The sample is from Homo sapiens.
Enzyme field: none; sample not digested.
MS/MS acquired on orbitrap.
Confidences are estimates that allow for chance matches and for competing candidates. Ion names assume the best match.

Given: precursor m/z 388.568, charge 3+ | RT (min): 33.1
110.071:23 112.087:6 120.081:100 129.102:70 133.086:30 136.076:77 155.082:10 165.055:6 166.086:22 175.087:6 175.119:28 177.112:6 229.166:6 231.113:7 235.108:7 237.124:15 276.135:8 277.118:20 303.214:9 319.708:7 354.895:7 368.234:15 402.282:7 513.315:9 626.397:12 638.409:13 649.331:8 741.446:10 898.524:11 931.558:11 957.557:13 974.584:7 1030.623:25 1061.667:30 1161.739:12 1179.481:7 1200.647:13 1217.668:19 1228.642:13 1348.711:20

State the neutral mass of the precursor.
That works out to 1162.682 Da: (m/z − 1.00728) × 3.

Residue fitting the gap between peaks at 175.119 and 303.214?
They sit 128.095 apart, and that matches lysine (K) (residue mass 128.095).

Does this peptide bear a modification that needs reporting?
Nope.

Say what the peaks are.
112.087,R-NH3 immonium
136.076,Y immonium
175.119,y1+
303.214,y2+
402.282,y3+
649.331,b5+

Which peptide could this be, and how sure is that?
{"SIREYLVKR": "very strong, 99%"}

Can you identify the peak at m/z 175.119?
Peak at m/z 175.119, assigned y1+: the last residue (R), charge 1+.